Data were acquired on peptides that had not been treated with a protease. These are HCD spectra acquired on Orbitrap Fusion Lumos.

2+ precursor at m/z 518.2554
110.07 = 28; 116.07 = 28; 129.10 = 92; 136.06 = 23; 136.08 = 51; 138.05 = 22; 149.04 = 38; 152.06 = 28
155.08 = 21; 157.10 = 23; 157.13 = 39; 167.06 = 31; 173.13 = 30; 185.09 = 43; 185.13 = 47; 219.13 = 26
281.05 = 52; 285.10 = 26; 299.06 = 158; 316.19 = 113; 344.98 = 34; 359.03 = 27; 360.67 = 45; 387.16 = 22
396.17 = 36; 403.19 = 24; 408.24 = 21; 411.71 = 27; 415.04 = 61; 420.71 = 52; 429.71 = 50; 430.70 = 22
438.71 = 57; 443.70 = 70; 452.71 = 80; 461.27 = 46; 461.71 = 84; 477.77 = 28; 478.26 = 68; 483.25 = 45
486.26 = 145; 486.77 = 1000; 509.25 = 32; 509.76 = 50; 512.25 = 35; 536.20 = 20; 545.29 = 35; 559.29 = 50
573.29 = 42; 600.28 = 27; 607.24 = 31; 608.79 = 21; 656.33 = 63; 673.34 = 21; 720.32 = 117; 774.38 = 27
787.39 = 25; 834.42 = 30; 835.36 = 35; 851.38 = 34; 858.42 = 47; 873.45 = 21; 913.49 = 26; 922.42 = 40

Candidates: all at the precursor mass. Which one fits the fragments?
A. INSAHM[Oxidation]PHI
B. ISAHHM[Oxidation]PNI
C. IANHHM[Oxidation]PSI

Choice C, IANHHM[Oxidation]PSI.

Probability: 99%
Fragment matches: 219.13 is y2 +SI; 316.19 is y3 +P; 600.28 is y5 +HM[Oxidation]; 851.38 is y7 +NH; 922.42 is y8 +A; 461.71 is y8 2+; 185.13 is b2 +IA; 573.29 is b5 +NHH; 720.32 is b6 +M[Oxidation]; 360.67 is b6 2+; 452.71 is b8 2+ +PS; 673.34 is y6-CH4SO; 787.39 is y7-CH4SO; 858.42 is y8-CH4SO; 429.71 is y8-CH4SO 2+; 656.33 is b6-CH4SO; 443.70 is b8-H2O 2+; 157.13 is a2; 545.29 is a5; 486.26 is prec-CH4SO 2+; 509.25 is prec-H2O 2+; 536.20 is int(NHHM[Oxidation]); 110.07 is imm(H)